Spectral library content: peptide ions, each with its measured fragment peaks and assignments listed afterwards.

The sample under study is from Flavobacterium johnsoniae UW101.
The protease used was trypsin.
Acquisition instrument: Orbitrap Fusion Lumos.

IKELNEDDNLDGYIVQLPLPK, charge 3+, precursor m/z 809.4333
157.626, int 7
171.143, int 5
175.119, int 6
183.149, int 8 (internal-LP-CO)
185.165, int 13 (internal-IV-CO)
193.097, int 6 (internal-GY-CO)
201.123, int 7 (internal-LD-CO)
211.107, int 6
211.144, int 9 (internal-LP)
211.180, int 38
213.159, int 7 (internal-IV)
221.092, int 7 (internal-GY)
221.146, int 5
226.156, int 13 (y2-H2O+)
228.134, int 19 (internal-LN)
229.118, int 7 (internal-LD)
239.175, int 25
240.134, int 8
242.186, int 8 (b2+)
244.165, int 89 (y2+)
298.139, int 7
301.560, int 5
305.616, int 5
322.177, int 6
334.176, int 11 (internal-GYI)
336.119, int 10 (internal-DGY)
341.219, int 25 (internal-IVQ)
348.069, int 7
357.248, int 7 (y3+)
421.282, int 8 (internal-LPLP)
437.223, int 7
449.204, int 7 (internal-LDGY)
454.303, int 90 (y4+)
454.335, int 9
488.375, int 6
489.235, int 8
495.359, int 6
551.356, int 7
567.386, int 32 (y5+)
575.351, int 11
678.421, int 22 (y6-NH3+)
695.445, int 34 (y6+)
727.404, int 7 (b6+)
794.515, int 100 (y7+)
828.823, int 7
855.433, int 7
907.599, int 57 (y8+)
919.446, int 14
957.455, int 9 (b8+)
974.431, int 8
1001.548, int 8
1032.532, int 34
1071.497, int 28 (b9+)
1127.683, int 21 (y10+)
1188.621, int 28
1193.093, int 6
1228.347, int 7
1242.706, int 14 (y11+)
1289.598, int 8
1299.607, int 13 (b11+)
1339.611, int 7 (b12-NH3+)
1356.630, int 15 (b12+)
1413.694, int 7
1519.690, int 15 (b13+)
Probability: 99%

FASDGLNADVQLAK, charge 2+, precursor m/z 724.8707
128.711, int 16
129.102, int 47 (y1-H2O+)
147.112, int 17 (y1+)
166.938, int 19
185.441, int 18
186.833, int 18
191.117, int 100 (a2+)
218.150, int 24 (y2+)
219.112, int 69 (b2+)
269.808, int 21
279.664, int 25
327.167, int 26
331.233, int 28 (y3+)
373.646, int 22
397.827, int 19
442.267, int 26 (y4-NH3+)
630.786, int 22
673.389, int 32 (y6+)
744.424, int 37 (y7+)
858.463, int 83 (y8+)
1028.571, int 52 (y10+)
1143.601, int 25 (y11+)
1230.632, int 37 (y12+)
Probability: 99%